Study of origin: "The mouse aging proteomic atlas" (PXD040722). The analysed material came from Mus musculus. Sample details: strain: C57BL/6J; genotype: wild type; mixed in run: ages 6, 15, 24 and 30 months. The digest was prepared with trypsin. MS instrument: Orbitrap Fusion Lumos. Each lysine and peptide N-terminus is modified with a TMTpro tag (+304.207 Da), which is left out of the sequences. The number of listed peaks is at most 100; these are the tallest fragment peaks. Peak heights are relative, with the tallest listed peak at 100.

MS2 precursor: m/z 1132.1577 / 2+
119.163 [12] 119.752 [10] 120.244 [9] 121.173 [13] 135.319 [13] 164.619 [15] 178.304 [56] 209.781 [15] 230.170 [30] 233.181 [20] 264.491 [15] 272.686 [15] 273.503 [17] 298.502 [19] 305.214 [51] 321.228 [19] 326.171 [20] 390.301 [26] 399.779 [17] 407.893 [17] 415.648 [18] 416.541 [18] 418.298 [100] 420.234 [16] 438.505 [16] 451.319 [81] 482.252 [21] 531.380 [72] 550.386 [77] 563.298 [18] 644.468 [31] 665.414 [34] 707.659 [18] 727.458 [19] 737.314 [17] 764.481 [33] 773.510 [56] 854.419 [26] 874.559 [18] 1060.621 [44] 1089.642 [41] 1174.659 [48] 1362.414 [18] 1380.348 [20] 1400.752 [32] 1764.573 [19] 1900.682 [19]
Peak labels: 451.32 = y(1)+ +K | 550.39 = y(2)+ +V | 665.41 = y(3)+ +D | 764.48 = y(4)+ +V | 1089.64 = y(7)+ +PEV | 418.30 = b(1)+ +L | 531.38 = b(2)+ +L | 644.47 = b(3)+ +L | 773.51 = b(4)+ +E | 874.56 = b(5)+ +T | 1060.62 = b(7)+ +AD | 1174.66 = b(8)+ +N | 1400.75 = b(10)+ +PE | 390.30 = a(1)+ | 326.17 = int(PEV) | 305.21 = cleaved tag
Peptide: LLLETADNPEVVDVK (confident)
PTMs: only the fixed ones; Share of listed intensity explained: 57%; Protein match: Serine/threonine-protein phosphatase 6 regulatory ankyrin repeat subunit B (Ankrd44, B2RXR6); Order not fixed by the main ion series: A6-D7, P9-E10